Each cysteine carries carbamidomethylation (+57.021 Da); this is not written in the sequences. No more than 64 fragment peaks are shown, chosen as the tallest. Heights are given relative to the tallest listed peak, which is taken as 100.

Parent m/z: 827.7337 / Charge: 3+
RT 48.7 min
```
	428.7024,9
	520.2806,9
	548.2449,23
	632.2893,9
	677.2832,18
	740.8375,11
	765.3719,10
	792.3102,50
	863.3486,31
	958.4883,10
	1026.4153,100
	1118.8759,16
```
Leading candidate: FVFAQTLSPFAFVYADEGGDSGR
Certainty: 0.60
Fragment matches: 548.2449 [y6] | 677.2832 [y7] | 792.3102 [y8] | 863.3486 [y9] | 1026.4153 [y10]

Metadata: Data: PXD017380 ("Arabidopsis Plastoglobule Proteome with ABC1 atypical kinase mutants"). The sample originates from Arabidopsis thaliana. Sample conditions: strain: Col-0; time: 2.5 weeks growth; medium: soil, 16 hour photoperiod. Proteins were digested with trypsin. MS used: Q Exactive.